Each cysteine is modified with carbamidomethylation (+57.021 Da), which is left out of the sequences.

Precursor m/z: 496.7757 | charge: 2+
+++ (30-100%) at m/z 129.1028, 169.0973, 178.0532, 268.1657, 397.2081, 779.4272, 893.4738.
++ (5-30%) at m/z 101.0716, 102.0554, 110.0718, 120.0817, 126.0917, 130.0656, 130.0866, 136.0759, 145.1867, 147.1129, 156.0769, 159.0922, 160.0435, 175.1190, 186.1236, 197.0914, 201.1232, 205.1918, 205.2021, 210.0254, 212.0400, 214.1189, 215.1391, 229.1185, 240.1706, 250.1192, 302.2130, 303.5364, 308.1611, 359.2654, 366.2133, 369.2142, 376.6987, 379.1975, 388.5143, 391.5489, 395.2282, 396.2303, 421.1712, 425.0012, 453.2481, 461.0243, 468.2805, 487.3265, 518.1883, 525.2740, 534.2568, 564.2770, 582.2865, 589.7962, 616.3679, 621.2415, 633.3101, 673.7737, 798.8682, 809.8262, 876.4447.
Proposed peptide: VNYEQIVK (secure, 99%)
Mods: none
Precursor mass error: +3.0 ppm
Bonds covered: 6 of 7
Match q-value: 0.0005
Order not shown by the fragments: I6-V7
Fragment matches: 147.1129 -> y1 +K; 359.2654 -> y3 +IV; 487.3265 -> y4 +Q; 616.3679 -> y5 +E; 779.4272 -> y6 +Y; 893.4738 -> y7 +N; 214.1189 -> b2 +VN; 129.1028 -> y1-H2O; 130.0866 -> y1-NH3; 876.4447 -> y7-NH3; 197.0914 -> b2-NH3; 186.1236 -> a2; 421.1712 -> int YEQ; 534.2568 -> int YEQI; 101.0716 -> immonium Q; 102.0554 -> immonium E; 136.0759 -> immonium Y

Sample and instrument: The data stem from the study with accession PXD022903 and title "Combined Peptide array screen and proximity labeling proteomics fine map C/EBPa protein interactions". Sample organism: Homo sapiens. Digestion: trypsin. Fragmented using HCD.